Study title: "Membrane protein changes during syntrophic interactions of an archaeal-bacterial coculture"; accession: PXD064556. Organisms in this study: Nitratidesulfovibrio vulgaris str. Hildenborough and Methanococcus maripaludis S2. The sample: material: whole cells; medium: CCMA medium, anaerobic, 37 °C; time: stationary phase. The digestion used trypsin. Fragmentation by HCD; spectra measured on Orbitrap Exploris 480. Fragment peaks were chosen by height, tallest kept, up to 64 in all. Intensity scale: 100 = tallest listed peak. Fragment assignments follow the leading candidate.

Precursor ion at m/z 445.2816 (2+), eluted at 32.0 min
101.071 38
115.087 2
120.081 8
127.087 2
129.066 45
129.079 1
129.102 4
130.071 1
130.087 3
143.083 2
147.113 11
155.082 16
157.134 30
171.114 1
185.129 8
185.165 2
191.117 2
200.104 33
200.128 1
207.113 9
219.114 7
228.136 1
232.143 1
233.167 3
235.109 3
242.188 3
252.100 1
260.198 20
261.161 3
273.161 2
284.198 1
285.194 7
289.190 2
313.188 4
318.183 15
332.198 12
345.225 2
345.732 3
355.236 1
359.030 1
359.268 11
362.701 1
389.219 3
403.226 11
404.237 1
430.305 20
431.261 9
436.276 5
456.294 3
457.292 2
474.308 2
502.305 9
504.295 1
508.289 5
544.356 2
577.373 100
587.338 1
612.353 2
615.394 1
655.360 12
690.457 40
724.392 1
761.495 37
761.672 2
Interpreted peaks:
- y1 +K, 147.113
- y2 +L, 260.198
- y3 +V, 359.268
- y4 +A, 430.305
- y5 +F, 577.373
- y5^2+, 289.190
- y6 +I, 690.457
- y6^2+, 345.732
- y7 +A, 761.495
- b2 +GA, 129.066
- b3 +A, 200.104
- b4 +I, 313.188
- y1-18, 129.102
- y1-17, 130.087
- y2-18, 242.188
- b7-18, 612.353
- a2, 101.071
- a4, 285.194
- precursor-18^2+, 436.276
- internal AA-28, 115.087
- internal AA, 143.083
- internal AI-28, 157.134
- internal AV, 171.114
- internal AI, 185.129
- internal FA-28, 191.117
- internal FA, 219.114
- internal IF-28, 233.167
- internal IF, 261.161
- internal AVL, 284.198
- internal FAV, 318.183
- internal AIF, 332.198
- imm. F, 120.081
- b2 13C, 130.071
Suggested sequence: GAAIFAVLK
Conf.: almost certain, 99%
Modified residues: none
Chemical formula: C43H72N10O10
Precursor mass error: +6.0 ppm
Intensity explained: 81%
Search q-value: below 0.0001
Source protein: Large ribosomal subunit protein uL18 (rpl18, Q6LXD4)
Protein's organism: Methanococcus maripaludis
Precursor neutral mass: 888.549 Da